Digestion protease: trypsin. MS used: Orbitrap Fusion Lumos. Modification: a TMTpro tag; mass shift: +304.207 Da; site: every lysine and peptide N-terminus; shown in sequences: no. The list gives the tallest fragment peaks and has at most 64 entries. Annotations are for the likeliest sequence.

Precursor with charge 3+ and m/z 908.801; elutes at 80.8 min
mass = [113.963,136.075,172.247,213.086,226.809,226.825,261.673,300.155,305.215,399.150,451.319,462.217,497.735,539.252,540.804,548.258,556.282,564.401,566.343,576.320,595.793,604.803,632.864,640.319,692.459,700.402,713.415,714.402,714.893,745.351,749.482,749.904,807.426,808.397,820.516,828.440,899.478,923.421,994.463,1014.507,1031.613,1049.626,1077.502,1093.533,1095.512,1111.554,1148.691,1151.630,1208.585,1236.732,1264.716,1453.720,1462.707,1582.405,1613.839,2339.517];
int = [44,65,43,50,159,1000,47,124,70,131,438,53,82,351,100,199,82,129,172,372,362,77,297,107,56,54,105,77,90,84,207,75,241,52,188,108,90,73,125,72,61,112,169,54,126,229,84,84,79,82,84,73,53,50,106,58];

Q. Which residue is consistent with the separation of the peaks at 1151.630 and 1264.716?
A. The observed gap, 113.086, agrees with the residue mass of leucine or isoleucine (L/I), 113.084.

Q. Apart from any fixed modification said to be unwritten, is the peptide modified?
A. No modification to report.

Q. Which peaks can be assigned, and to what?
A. 451.319 = y1 +K | 566.343 = y2 +D | 713.415 = y3 +F | 828.440 = y4 +D | 899.478 = y5 +A | 1014.507 = y6 +D | 1111.554 = y7 +P | 556.282 = y7^2 | 540.804 = b6^2 | 1151.630 = b7 +A | 576.320 = b7^2 | 1264.716 = b8 +L | 632.864 = b8^2 | 714.402 = b9^2 +Y | 749.904 = b10^2 +A | 1613.839 = b11 +D | 807.426 = b11^2 | 1093.533 = y7-H2O | 1208.585 = y8-H2O | 1236.732 = a8 | 213.086 = int DP | 399.150 = int ADPD | 136.075 = Y immonium | 305.215 = tag ion

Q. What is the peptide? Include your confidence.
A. RLDEVYALYADPDADFDK
Certainty: high
Lower-ranked matches: nothing close
Apparently also in the isolation window: SGETEDATIADLAVGTAAGQIK, charge 3, m/z 909.49; its peaks: 564.401 = y2 | 692.459 = y3 | 749.482 = y4 | 808.397 = b5 | 820.516 = y5 | 923.421 = b6 | 994.463 = b7 | 1049.626 = y8 | 1095.512 = b8 | 1148.691 = y9